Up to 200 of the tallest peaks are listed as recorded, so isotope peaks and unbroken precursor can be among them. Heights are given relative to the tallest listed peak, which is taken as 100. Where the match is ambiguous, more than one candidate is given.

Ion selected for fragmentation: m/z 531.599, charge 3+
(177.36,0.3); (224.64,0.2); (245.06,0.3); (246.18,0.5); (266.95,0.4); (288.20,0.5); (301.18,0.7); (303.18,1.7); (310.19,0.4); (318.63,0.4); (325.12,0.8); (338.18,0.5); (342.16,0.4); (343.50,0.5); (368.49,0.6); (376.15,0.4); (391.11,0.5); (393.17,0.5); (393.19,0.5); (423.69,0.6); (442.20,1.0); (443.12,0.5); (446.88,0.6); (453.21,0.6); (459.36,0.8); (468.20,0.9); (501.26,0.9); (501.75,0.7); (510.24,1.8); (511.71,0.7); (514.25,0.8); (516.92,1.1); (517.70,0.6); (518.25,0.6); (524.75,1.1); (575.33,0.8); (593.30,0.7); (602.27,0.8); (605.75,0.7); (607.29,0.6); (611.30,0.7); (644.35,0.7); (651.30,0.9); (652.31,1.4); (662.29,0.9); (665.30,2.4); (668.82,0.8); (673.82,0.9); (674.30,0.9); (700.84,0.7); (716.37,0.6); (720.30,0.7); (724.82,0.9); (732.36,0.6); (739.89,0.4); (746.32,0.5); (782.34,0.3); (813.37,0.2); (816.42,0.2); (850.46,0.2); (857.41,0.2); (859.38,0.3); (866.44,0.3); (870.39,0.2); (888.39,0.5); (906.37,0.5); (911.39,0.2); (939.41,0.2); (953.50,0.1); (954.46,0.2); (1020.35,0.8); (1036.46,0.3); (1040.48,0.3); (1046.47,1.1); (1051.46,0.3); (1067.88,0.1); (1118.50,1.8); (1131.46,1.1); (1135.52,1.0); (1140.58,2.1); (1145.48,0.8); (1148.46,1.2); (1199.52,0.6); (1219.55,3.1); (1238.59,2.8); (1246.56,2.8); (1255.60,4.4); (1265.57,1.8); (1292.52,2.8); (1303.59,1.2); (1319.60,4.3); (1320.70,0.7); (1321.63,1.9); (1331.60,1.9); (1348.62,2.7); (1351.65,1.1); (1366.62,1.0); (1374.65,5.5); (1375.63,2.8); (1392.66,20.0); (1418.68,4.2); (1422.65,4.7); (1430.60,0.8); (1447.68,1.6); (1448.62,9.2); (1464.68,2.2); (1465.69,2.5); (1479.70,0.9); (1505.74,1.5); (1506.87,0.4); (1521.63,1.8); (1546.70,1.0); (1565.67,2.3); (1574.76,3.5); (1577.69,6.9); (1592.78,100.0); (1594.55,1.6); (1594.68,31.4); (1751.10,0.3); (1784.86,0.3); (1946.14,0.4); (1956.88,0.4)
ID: SLHDALC(+57.02)VLAQTVK with a potassium ion in place of a proton (+37.956 Da); the site is not settled
Match confidence: possible
What each peak is:
mz,ion
246.18,y2
665.30,b12-H2O^2
674.30,b12^2
1118.50,b10
1246.56,b11
1255.60,y11
1374.65,y12-H2O
1375.63,y12-NH3
1392.66,y12
1505.74,y13
1592.78,p

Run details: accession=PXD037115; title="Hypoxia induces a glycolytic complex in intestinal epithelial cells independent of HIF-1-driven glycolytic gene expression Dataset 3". Origin (species): Homo sapiens. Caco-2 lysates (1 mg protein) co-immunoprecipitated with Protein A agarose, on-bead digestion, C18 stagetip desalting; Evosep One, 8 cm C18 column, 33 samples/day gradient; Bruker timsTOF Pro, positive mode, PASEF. The peptides result from digestion with trypsin. Multiply charged fragments may be listed at their singly charged m/z, since the data were charge-deconvoluted.